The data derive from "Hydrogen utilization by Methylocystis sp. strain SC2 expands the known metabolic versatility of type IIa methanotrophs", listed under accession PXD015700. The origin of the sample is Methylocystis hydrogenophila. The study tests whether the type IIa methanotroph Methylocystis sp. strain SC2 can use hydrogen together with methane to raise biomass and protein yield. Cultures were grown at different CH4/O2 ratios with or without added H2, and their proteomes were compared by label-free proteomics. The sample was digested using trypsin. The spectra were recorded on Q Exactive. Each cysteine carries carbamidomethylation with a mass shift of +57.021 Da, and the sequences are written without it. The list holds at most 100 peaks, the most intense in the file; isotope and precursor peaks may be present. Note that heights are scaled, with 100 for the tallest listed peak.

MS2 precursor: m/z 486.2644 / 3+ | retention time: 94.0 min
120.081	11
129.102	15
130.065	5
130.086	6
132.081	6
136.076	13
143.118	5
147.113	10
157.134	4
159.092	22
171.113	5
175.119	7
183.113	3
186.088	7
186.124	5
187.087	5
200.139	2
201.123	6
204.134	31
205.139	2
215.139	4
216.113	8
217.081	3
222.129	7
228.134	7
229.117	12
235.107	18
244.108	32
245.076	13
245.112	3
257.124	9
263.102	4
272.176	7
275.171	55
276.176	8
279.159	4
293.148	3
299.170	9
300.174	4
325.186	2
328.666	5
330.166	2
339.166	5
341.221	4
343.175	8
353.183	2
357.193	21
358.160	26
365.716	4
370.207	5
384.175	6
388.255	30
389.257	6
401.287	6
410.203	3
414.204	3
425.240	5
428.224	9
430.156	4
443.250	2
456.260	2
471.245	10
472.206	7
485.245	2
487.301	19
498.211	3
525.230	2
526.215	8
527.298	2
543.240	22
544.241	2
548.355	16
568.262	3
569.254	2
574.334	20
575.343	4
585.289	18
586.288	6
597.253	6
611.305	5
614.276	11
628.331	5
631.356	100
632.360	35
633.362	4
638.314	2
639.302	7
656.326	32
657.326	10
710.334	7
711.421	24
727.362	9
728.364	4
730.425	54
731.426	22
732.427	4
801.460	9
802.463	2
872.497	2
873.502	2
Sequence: IDEINAAVGWLAGK
P(correct): 99%
Also possible: nothing close
Chemical formula: C66H105N17O20
Intensity explained: 73%
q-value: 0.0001
Observed mass: 1455.771 Da
Ion assignments: 129.102 y1-H2O, 130.086 y1-NH3, 143.118 int. AV-CO, 147.113 y1, 159.092 immonium W, 171.113 int. AV, 186.088 int. NA, 186.124 y2-H2O, 200.139 int. IN-CO, 201.123 a2, 204.134 y2, 205.139 y2 M+1, 216.113 int. GW-CO, 217.081 int. DE-CO, 228.134 int. IN, 229.117 b2, 244.108 int. GW, 245.076 int. DE, 245.112 int. GW M+1, 257.124 int. NAA, 275.171 y3, 276.176 y3 M+1, 279.159 y5-NH3²⁺, 299.170 int. INA, 300.174 int. INA M+1, 330.166 a3, 343.175 int. VGW, 357.193 int. GWL, 358.160 b3, 365.716 y7²⁺, 370.207 int. INAA, 388.255 y4, 389.257 y4 M+1, 443.250 a4, 456.260 int. VGWL, 471.245 b4, 472.206 int. DEIN, 568.262 b5-NH3, 574.334 y5, 585.289 b5, 586.288 b5 M+1, 628.331 a6, 631.356 y6, 632.360 y6 M+1, 633.362 y6 M+2, 638.314 b6-H2O, 639.302 b6-NH3, 656.326 b6, 657.326 b6 M+1, 710.334 b7-NH3, 727.362 b7, 728.364 b7 M+1, 730.425 y7, 731.426 y7 M+1, 732.427 y7 M+2, 801.460 y8, 802.463 y8 M+1, 872.497 y9, 873.502 y9 M+1